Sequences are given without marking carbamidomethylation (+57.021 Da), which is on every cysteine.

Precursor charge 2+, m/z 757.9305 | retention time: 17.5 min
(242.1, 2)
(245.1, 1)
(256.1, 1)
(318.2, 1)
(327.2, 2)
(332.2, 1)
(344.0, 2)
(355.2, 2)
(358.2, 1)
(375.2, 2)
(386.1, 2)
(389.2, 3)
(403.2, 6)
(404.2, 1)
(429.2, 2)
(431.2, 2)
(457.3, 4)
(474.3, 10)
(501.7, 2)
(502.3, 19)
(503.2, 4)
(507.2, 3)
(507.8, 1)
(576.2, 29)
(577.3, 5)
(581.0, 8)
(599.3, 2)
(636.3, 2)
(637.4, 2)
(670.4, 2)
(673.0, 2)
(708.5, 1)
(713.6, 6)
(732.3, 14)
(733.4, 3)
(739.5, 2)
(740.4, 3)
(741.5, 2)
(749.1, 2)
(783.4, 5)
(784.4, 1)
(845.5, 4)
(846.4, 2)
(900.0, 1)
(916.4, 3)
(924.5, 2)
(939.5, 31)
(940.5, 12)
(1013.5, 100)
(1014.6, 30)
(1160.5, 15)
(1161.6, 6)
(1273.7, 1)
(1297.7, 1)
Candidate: VAALFPALRPGGFQA [very high]
Modifications: none; Chemical formula: C72H111N19O17; Share of listed intensity explained: 83%; Backbone bonds with an ion: 7 of 14; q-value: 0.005; Species: Homo sapiens; Measured neutral mass: 1513.846 Da; Order not fixed by the main ion series: V1-L4, P10-F13, Q14-A15
Peak annotations:
355.2,b4
474.3,a5
502.3,b5
503.2,b5 isotope
507.2,y10 2+
576.2,y6
577.3,y6 isotope
581.0,y11 2+
670.4,b7
732.3,y7
733.4,y7 isotope
783.4,b8
784.4,b8 isotope
845.5,y8
846.4,y8 isotope
916.4,y9
939.5,b9
940.5,b9 isotope
1013.5,y10
1014.6,y10 isotope
1160.5,y11
1161.6,y11 isotope
1297.7,b13

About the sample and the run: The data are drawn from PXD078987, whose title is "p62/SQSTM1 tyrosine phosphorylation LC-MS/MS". Sampled organism(s): Homo sapiens. Sample details: strain: HEK293T; material: cells; genotype: Flag-p62 with wild-type Lck overexpression; treatment: pervanadate; time: 24 h transfection, 20 min pervanadate; extract: anti-Flag immunoprecipitate, in-gel tryptic digest. The digestion used trypsin. Acquisition: CID on LTQ Orbitrap Elite. Fragment masses are of low resolution, good to about 0.5 m/z.